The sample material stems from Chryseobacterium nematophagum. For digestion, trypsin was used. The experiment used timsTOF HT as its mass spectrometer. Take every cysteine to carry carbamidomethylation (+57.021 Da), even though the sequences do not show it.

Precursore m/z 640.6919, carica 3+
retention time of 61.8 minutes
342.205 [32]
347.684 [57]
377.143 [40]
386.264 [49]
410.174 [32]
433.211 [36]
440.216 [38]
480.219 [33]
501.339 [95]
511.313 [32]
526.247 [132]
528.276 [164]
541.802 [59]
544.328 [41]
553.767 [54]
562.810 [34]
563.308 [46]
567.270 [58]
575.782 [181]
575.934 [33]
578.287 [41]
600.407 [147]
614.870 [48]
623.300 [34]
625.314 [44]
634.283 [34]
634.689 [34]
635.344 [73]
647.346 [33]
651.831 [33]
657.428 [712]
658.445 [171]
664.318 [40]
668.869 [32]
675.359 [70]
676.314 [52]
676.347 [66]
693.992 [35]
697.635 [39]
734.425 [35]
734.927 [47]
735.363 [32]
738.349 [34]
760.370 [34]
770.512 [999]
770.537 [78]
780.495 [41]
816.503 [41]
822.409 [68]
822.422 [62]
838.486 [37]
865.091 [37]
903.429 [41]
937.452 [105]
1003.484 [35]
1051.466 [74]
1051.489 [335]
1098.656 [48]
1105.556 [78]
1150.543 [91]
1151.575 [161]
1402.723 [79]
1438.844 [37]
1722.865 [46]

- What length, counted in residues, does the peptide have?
  Number of residues: 17.

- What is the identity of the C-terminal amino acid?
  K, that is, lysine.

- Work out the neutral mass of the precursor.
  The calculation (m/z − 1.00728) × 3 returns 1919.054 Da.

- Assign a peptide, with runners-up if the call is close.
  KEAAQFFDNVIGVILQK, 99%

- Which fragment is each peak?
  int. FDN	377.143
y4	501.339
b9(2+)	526.247
b5	528.276
b10-17(2+)	567.270
b10(2+)	575.782
y5	600.407
prec-18(3+)	634.689
a6	647.346
b12-18(2+)	651.831
y6	657.428
b6	675.359
y7	770.512
b7	822.409
b8	937.452
b9	1051.489
y10	1098.656
b10	1150.543
b13-17	1402.723

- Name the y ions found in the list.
  y4, y5, y6, y7 and y10.

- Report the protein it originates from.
  Outer membrane protein assembly factor BamD (bamD, A0A3M7TGE9), residues 68 to 84.

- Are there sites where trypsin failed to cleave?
  1, on the C-terminal side of K1.

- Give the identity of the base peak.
  The m/z 770.512 peak is y7, meaning the last 7 residues (IGVILQK), charge 1+.